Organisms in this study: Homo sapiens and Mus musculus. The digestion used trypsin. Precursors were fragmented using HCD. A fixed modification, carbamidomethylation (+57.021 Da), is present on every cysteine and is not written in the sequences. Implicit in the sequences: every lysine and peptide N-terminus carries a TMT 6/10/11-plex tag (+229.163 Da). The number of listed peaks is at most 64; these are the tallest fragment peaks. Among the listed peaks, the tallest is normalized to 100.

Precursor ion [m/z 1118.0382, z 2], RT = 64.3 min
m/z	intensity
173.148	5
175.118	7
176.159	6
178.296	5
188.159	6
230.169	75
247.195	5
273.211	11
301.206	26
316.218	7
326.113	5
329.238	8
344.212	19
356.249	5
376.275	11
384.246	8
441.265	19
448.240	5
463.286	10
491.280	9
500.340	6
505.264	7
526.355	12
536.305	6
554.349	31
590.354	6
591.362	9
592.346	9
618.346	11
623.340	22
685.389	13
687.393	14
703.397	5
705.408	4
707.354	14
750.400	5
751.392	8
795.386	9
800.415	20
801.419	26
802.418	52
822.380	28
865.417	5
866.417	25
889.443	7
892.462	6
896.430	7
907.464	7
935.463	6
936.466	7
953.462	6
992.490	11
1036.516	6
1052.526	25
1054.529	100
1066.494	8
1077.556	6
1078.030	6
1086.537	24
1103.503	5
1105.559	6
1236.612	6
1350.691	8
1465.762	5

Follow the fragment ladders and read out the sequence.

Given a precursor m/z of 1118.0382 and a charge of 2+, the neutral mass equals 2234.062 Da.

Here is the y series, read from the C-terminus and starting from water plus a proton (19.018):
y1 376.275: +357.257 = K(+229.16)
y2 536.305: +160.030 = C(+57.02)
y3 623.340: +87.035 = S
y5 795.386: +172.046 = a gap that may be D + G (this step gives no order)
y6 896.430: +101.044 = T
From the final y ion to the whole peptide (MH+): 1338.64 = an open gap

The b series is read from the N-terminus and starts from a proton (1.007):
b1 344.212: +343.205 = N with the terminal +229.16
b2 491.280: +147.068 = F
b4 707.354: +216.074 = a gap that may be D + T, or E + S (this step gives no order)
b5 822.380: +115.026 = D
b6 935.463: +113.083 = L/I
b7 992.490: +57.027 = G
b8 1105.559: +113.069 = L/I

Across the two ladders, b 1105.559 to the complement of y 896.430: 234.09 = a gap that may be A + Y, or F + S, or M(+15.99) + S (this step gives no order)

That gives NF<216.074>DLGL<234.09>T<172.046>SCK; these steps do not settle the rest. L is written for L/I.

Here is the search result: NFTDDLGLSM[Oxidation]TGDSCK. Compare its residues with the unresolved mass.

- TD: calculated 216.075, observed 216.074
- SM[Oxidation]: calculated 234.067, observed 234.09
- GD: calculated 172.048, observed 172.046
The whole peptide comes to 2234.060 Da, against 2234.062 measured.

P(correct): 99%
Fragment annotation: [(230.169, "whole tag"), (316.218, "a1"), (344.212, "b1"), (376.275, "y1"), (463.286, "a2"), (491.280, "b2"), (536.305, "y2"), (623.340, "y3"), (707.354, "b4"), (795.386, "y5"), (822.380, "b5"), (896.430, "y6"), (907.464, "a6"), (935.463, "b6"), (992.490, "b7"), (1066.494, "y8-CH4SO"), (1105.559, "b8"), (1236.612, "y10-CH4SO")]